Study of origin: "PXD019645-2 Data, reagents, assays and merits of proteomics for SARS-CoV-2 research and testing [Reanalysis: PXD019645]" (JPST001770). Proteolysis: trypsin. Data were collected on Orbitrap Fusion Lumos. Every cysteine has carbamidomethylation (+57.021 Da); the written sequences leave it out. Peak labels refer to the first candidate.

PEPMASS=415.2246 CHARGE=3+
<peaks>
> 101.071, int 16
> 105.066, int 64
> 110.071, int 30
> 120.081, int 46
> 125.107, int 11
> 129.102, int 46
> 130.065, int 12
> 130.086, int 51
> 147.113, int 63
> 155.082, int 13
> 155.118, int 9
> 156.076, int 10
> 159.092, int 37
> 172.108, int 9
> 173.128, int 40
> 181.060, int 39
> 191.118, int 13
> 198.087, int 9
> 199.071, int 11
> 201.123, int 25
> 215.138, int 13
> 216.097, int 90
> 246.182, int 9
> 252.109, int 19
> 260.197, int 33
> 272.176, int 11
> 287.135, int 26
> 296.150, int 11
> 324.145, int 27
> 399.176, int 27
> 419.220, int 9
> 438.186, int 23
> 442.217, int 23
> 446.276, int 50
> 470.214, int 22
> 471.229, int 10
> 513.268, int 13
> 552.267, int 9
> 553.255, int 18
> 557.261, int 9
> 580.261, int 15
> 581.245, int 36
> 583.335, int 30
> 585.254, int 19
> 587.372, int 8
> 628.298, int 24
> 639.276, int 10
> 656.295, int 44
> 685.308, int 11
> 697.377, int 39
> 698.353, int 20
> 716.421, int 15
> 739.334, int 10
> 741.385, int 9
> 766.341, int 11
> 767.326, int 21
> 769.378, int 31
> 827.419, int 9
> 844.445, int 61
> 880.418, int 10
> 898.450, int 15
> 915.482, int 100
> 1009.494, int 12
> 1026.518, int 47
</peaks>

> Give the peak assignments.
| m/z | ion |
|---|---|
| 147.113 | y(1) |
| 260.197 | y(2) |
| 446.276 | y(3) |
| 583.335 | y(4) |
| 697.377 | y(5) |
| 844.445 | y(6) |
| 915.482 | y(7) |
| 201.123 | b(2) |
| 129.102 | y(1)-H2O |
| 130.086 | y(1)-NH3 |
| 827.419 | y(6)-NH3 |
| 898.450 | y(7)-NH3 |
| 1026.518 | y(8)-NH3 |
| 173.128 | a(2) |
| 198.087 | internal SQ-H2O |
| 216.097 | internal SQ |
| 252.109 | internal NH |
| 287.135 | internal SQA |
| 296.150 | internal HW-CO |
| 324.145 | internal HW |
| 399.176 | internal FNH |
| 438.186 | internal NHW |
| 470.214 | internal AFNH |
| 585.254 | internal FNHW |
| 101.071 | immonium Q |
| 110.071 | immonium H |
| 120.081 | immonium F |
| 159.092 | immonium W |

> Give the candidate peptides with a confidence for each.
LSQAFNHWLK
Est. probability: 99%

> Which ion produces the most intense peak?
Peak at m/z 915.482, assigned y(7): the last 7 residues (AFNHWLK), charge 1+.

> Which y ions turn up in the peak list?
y1, y2, y3, y4, y5, y6 and y7.

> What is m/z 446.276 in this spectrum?
The ion y(3) gives the peak at m/z 446.276; it corresponds to the last 3 residues (WLK), charge 1+.

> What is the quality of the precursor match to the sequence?
The expected m/z is 415.2243, making the error +0.8 ppm.